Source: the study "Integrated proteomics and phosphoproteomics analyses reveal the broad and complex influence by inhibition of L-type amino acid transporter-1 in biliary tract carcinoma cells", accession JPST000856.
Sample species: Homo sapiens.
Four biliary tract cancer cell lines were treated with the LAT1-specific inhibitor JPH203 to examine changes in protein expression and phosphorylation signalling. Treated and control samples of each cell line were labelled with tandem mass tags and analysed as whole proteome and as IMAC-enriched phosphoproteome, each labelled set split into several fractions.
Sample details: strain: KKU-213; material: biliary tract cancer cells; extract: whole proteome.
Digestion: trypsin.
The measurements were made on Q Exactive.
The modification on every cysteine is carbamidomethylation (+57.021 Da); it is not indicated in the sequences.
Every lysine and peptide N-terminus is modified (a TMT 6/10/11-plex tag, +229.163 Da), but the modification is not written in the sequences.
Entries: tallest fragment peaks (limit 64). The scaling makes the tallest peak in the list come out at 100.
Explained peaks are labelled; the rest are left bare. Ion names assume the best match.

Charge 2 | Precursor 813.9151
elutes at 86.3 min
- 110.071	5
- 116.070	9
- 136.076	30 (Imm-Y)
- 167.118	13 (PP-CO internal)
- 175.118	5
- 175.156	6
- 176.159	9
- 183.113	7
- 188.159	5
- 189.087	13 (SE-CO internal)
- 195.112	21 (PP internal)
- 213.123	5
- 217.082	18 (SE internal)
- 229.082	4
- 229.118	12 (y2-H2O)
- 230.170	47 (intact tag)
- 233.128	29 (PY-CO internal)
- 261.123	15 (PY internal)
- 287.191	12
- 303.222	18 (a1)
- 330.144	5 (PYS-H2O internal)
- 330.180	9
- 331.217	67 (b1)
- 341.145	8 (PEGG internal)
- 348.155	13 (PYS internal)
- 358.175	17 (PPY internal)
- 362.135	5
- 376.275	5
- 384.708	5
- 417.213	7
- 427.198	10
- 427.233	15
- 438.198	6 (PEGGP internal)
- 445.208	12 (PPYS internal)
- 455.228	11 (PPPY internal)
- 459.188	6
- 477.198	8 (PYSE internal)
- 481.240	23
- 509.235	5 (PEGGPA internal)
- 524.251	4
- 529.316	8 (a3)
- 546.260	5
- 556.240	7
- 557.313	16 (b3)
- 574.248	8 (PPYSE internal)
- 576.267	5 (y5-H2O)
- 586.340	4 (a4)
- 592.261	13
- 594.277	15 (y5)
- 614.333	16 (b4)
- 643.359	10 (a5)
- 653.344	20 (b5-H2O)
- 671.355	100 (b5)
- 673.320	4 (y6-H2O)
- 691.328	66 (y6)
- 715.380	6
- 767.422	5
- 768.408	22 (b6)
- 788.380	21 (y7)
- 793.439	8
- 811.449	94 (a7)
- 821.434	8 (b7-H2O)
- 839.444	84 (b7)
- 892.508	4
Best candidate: TPEGGPAPPPYSEV, firm
Formula: C71[13C]4H112N15[15N]O24; Calculated mass: 1625.8140 Da; Explained intensity: 81%; Backbone bonds with an ion: 8 of 13; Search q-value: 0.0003; From protein: Lysosomal-associated transmembrane protein 5 (LAPTM5, Q13571); Protein's organism: Homo sapiens; Observed mass: 1625.816 Da; Residues the ladder does not order: P2-E3, P10-V14